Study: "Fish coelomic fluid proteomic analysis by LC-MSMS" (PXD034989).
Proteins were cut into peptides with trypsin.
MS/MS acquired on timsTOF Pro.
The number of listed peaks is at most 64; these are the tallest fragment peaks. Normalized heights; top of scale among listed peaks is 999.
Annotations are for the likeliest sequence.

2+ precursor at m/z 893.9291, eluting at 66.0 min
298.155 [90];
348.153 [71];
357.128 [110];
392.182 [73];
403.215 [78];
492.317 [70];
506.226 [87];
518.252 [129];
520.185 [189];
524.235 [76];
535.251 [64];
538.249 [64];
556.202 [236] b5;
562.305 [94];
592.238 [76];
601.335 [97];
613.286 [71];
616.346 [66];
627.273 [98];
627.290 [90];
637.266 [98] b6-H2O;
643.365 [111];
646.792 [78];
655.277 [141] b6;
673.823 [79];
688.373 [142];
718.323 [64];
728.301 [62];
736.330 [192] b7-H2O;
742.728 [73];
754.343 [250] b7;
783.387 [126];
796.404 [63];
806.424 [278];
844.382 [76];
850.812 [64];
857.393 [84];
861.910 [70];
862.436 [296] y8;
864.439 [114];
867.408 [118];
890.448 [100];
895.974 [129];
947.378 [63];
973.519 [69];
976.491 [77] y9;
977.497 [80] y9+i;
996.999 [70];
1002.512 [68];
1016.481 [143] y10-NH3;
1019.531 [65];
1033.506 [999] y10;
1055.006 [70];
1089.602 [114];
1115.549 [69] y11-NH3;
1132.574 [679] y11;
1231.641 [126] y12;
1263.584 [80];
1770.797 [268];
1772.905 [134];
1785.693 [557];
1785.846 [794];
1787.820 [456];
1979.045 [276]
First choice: MSSSYVVGNGPFGDITR
P(correct): 90%
Other contenders: n/a
Modified residues: none | Formula: C77H119N21O26S | Theoretical neutral mass: 1785.8356 Da | Bond coverage: 5 of 16 | Measured neutral mass: 1785.844 Da | Order not fixed by the main ion series: M1-Y5, G10-R17